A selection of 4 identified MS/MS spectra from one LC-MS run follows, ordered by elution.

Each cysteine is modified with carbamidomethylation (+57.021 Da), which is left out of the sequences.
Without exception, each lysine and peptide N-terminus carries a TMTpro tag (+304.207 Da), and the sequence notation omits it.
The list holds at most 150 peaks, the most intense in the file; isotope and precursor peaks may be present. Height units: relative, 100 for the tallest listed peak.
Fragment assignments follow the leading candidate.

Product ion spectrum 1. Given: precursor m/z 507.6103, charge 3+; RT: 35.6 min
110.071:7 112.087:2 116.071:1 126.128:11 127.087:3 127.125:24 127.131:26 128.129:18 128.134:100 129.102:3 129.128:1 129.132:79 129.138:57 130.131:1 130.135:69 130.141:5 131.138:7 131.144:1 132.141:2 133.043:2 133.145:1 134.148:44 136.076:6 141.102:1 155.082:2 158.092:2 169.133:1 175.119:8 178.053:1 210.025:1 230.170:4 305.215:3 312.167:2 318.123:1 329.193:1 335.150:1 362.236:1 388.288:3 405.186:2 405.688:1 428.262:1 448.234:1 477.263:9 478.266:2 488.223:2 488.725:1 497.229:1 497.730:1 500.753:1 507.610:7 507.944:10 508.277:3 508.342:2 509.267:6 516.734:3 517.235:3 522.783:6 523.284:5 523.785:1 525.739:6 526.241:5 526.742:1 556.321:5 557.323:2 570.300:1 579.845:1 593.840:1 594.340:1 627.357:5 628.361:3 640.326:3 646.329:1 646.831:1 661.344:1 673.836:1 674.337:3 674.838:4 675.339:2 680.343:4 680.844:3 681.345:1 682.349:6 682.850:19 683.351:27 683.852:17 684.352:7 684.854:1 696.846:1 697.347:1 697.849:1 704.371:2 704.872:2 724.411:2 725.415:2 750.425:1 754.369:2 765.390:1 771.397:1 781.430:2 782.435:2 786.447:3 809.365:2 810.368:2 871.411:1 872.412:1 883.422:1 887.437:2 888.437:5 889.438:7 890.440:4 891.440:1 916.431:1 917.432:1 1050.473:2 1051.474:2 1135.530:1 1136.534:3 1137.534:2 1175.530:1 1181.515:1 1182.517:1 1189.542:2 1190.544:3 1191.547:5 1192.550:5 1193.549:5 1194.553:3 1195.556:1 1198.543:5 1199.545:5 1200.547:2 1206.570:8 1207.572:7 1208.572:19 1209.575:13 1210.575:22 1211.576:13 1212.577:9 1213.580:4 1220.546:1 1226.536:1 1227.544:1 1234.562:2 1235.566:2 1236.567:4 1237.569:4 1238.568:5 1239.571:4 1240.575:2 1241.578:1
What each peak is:
175.119 y1 +R
335.150 y2 +C
522.783 y5++ +YNK
362.236 b1 +G
477.263 b2 +D
640.326 b3 +Y
754.369 b4 +N
593.840 b5++ +K
158.092 y1-NH3
318.123 y2-NH3
750.425 y3-NH3
507.610 prec+++
112.087 imm(R-NH3)
133.043 imm(C(cam))
136.076 imm(Y)
305.215 intact tag
126.128 tag reporter
127.125 tag reporter
127.131 tag reporter
128.129 tag reporter
128.134 tag reporter
129.128 tag reporter
129.132 tag reporter
129.138 tag reporter
130.131 tag reporter
130.135 tag reporter
130.141 tag reporter
131.138 tag reporter
131.144 tag reporter
132.141 tag reporter
133.145 tag reporter
134.148 tag reporter
478.266 b2 13C
507.944 prec+++ 13C
508.277 prec+++ 13C2
523.284 y5++ 13C
523.785 y5++ 13C2
594.340 b5++ 13C
Best match: GDYNKCR (strong)

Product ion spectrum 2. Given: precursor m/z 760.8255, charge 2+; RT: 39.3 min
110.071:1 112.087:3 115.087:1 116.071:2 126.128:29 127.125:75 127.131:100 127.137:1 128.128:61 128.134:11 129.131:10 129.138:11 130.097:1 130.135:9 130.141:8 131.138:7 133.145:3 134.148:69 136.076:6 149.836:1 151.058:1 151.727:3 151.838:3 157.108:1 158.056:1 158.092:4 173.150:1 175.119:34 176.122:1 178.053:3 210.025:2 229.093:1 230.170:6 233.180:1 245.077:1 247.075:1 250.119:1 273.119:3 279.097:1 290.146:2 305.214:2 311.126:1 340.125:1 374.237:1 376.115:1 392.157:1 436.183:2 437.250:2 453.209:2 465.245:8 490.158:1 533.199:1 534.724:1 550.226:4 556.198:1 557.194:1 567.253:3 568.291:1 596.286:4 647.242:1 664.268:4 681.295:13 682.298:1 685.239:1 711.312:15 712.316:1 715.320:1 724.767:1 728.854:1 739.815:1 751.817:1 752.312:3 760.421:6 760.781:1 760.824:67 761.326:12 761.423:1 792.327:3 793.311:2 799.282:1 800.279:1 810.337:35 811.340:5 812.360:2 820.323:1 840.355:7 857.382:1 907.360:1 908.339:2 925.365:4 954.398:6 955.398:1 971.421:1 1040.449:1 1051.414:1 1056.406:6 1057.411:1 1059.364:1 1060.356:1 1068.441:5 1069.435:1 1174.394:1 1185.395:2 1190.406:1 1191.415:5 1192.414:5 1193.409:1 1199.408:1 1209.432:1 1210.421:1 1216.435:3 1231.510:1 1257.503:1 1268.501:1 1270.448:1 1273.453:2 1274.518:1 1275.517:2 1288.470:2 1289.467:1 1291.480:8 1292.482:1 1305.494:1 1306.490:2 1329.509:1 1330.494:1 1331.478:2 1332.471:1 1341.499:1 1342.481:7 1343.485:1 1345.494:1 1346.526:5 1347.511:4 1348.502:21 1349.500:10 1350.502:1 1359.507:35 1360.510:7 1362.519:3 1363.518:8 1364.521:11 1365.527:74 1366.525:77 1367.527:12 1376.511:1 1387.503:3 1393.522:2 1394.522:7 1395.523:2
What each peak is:
175.119 y1 +R
290.146 y2 +D
453.209 y3 +Y
567.253 y4 +N
681.295 y5 +N
810.337 y6 +E
925.365 y7 +D
1056.406 y8 +M
465.245 b1 +C
596.286 b2 +M
711.312 b3 +D
840.355 b4 +E
954.398 b5 +N
1068.441 b6 +N
1231.510 b7 +Y
1346.526 b8 +D
157.108 y1-H2O
158.092 y1-NH3
273.119 y2-NH3
436.183 y3-NH3
550.226 y4-NH3
664.268 y5-NH3
792.327 y6-H2O
793.311 y6-NH3
907.360 y7-H2O
908.339 y7-NH3
1051.414 b6-NH3
1329.509 b8-NH3
437.250 a1
568.291 a2
812.360 a4
1040.449 a6
751.817 prec-H2O++
752.312 prec-NH3++
760.824 prec++
376.115 int. MDE
392.157 int. NNY
490.158 int. MDEN
112.087 imm(R-NH3)
136.076 imm(Y)
305.214 intact tag
126.128 tag reporter
127.125 tag reporter
127.131 tag reporter
127.137 tag reporter
128.128 tag reporter
128.134 tag reporter
129.131 tag reporter
129.138 tag reporter
130.135 tag reporter
130.141 tag reporter
131.138 tag reporter
133.145 tag reporter
134.148 tag reporter
176.122 y1 13C
682.298 y5 13C
712.316 b3 13C
761.326 prec++ 13C
811.340 y6 13C
955.398 b5 13C
1057.411 y8 13C
Best match: CMDENNYDR (very strong)

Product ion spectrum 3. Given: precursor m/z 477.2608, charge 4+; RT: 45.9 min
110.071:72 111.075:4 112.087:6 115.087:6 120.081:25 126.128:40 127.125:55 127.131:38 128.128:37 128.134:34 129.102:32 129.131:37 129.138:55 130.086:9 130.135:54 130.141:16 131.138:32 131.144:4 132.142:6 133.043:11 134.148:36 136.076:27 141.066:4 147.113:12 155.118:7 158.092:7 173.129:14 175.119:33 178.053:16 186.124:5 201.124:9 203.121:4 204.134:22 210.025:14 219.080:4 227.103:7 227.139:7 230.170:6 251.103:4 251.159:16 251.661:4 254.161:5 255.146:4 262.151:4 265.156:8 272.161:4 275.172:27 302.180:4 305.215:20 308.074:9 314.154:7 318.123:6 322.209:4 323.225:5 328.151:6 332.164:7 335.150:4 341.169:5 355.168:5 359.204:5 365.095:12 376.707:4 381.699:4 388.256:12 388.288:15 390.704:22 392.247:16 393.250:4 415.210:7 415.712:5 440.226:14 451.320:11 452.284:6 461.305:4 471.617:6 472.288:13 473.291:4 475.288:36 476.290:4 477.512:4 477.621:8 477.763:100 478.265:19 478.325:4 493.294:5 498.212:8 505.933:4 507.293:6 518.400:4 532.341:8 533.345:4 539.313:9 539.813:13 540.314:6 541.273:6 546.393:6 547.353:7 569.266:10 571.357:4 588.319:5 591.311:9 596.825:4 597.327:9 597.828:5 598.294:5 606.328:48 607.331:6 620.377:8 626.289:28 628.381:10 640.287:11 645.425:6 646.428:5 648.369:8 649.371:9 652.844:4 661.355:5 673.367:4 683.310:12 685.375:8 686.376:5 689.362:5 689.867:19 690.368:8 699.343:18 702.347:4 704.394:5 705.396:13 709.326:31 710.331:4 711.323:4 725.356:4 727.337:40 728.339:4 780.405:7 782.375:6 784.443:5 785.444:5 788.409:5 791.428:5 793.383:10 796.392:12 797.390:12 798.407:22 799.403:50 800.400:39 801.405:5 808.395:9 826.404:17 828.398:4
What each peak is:
175.119 y1 +R
262.151 y2 +S
539.313 y9++
596.825 y10++ +D
689.362 y12++ +GQ
392.247 b1 +S
265.156 b2++ +H
415.210 b5++ +GQD
158.092 y1-NH3
685.375 y6-NH3
784.443 y7-NH3
110.071 imm(H)
112.087 imm(R-NH3)
136.076 imm(Y)
305.215 intact tag
126.128 tag reporter
127.125 tag reporter
127.131 tag reporter
128.128 tag reporter
128.134 tag reporter
129.131 tag reporter
129.138 tag reporter
130.135 tag reporter
130.141 tag reporter
131.138 tag reporter
131.144 tag reporter
132.142 tag reporter
134.148 tag reporter
111.075 imm(H) 13C
393.250 b1 13C
415.712 b5++ 13C
686.376 y6-NH3 13C
Best match: SHGQDYLVGNRLSR (strong)

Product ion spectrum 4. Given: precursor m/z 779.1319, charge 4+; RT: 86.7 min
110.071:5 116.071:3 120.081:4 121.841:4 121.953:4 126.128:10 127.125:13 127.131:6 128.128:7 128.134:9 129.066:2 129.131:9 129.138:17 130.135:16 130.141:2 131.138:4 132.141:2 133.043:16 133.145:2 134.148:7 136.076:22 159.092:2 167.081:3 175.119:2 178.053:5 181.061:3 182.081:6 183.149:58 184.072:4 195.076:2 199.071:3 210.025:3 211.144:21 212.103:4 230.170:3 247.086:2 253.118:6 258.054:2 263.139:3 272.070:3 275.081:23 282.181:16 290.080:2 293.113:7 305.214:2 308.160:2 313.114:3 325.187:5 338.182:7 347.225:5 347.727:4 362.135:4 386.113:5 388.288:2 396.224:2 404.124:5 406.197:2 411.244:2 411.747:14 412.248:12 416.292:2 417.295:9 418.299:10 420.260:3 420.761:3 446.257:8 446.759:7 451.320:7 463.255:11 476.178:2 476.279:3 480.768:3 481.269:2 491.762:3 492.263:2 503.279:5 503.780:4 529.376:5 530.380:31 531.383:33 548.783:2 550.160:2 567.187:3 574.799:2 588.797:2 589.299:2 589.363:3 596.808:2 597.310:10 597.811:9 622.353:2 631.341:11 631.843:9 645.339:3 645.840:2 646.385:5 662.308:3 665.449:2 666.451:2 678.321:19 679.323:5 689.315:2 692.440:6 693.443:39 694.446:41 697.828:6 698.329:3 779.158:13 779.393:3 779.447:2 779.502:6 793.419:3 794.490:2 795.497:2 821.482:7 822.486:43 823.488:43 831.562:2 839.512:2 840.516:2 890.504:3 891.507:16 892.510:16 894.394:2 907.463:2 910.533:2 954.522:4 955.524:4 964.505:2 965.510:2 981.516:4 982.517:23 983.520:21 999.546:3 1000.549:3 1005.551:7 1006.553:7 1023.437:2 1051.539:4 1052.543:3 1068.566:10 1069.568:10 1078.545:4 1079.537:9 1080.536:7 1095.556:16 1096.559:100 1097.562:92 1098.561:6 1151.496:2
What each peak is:
175.119 y1 +R
338.182 y2 +Y
678.321 y6
894.394 y8 +TD
1023.437 y9 +E
1151.496 y10 +Q
476.279 b2 +GN
589.363 b3 +L
646.385 b4 +G
793.419 b5 +M(ox)
907.463 b6 +N
133.043 imm(C(cam))
136.076 imm(Y)
305.214 intact tag
126.128 tag reporter
127.125 tag reporter
127.131 tag reporter
128.128 tag reporter
128.134 tag reporter
129.131 tag reporter
129.138 tag reporter
130.135 tag reporter
130.141 tag reporter
131.138 tag reporter
132.141 tag reporter
133.145 tag reporter
134.148 tag reporter
679.323 y6 13C
Best match: GNLGM(ox)NCQQALQTLIQETDPGADYR (strong)

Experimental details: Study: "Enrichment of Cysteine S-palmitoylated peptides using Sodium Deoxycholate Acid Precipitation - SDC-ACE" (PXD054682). Organisms in this study: Acyrthosiphon pisum and Mus musculus. The sample: material: tissue membrane protein fraction (pooled TMT mix of six tissues); tmt channels: kidney, heart, brain, liver, brown adipose tissue, white adipose tissue (2 replicates each), tissue mixture; extract: SDC-ACE enriched de-palmitoylated peptides; method: TMTpro labelling, high pH RP fractionation, Orbitrap Exploris 480, HCD; fraction: high pH fraction 05. Digestion was done with trypsin. Frag. method: HCD.